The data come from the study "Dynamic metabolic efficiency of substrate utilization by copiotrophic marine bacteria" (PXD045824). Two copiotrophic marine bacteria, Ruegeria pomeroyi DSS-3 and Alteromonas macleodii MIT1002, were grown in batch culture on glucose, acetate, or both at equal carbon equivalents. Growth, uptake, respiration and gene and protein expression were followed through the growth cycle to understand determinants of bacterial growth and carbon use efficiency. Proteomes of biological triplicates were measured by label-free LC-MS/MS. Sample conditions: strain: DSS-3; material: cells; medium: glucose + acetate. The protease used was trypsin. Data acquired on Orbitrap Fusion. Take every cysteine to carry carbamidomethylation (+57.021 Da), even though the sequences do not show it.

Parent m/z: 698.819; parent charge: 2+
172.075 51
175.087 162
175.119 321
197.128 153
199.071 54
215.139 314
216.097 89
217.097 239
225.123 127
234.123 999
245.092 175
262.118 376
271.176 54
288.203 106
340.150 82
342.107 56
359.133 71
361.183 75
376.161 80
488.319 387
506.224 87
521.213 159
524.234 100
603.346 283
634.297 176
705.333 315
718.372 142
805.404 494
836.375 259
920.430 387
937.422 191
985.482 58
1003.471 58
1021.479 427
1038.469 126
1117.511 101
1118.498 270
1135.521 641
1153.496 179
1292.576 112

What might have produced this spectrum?
NFNTDSDDSILR
Confidence: high
Not ruled out: none in contention

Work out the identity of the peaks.
175.119 is y1, 216.097 is internal NT, 234.123 is a2, 245.092 is b2-NH3, 262.118 is b2, 271.176 is y2-NH3, 288.203 is y2, 359.133 is b3-NH3, 376.161 is b3, 488.319 is y4, 603.346 is y5, 718.372 is y6, 805.404 is y7, 920.430 is y8, 1003.471 is y9-H2O, 1021.479 is y9, 1117.511 is y10-H2O, 1118.498 is y10-NH3, 1135.521 is y10

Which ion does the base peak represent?
The identity of the m/z 234.123 peak is a2: the first 2 residues (NF), charge 1+, minus CO.

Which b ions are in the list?
b2 and b3.

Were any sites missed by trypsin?
It has none.